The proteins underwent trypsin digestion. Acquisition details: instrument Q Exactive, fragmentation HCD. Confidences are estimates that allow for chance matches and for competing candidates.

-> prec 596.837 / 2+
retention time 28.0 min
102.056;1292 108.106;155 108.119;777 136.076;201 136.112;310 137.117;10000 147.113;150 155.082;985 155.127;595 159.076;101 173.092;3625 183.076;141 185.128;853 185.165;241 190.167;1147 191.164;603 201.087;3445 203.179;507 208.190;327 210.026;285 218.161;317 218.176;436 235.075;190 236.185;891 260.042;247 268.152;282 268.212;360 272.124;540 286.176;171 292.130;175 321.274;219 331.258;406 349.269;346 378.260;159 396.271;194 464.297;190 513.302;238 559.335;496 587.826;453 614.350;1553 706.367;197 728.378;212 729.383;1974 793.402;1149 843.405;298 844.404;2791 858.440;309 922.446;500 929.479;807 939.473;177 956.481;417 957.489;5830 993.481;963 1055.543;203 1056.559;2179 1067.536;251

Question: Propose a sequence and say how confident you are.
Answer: K[+8.0142]VIDDTNITR[+10.0083]
Assignment confidence: 99%

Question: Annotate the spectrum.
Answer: y1+ at 185.128; a2+ at 208.190; b2-H2O+ at 218.176; b2+ at 236.185; y2+ at 286.176; a3+ at 321.274; b3-H2O+ at 331.258; b3+ at 349.269; b4+ at 464.297; y4+ at 513.302; y5+ at 614.350; y6+ at 729.383; y7+ at 844.404; y8-H2O+ at 939.473; y8+ at 957.489; y9+ at 1056.559

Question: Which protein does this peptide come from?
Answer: Keratin, type I cytoskeletal 18 (KRT18, P05783, Homo sapiens), residues 187 to 196.

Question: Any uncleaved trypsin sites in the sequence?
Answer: Missed sites: 0.

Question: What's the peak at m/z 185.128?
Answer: Identity of m/z 185.128: y1+ - the last residue (R), charge 1+.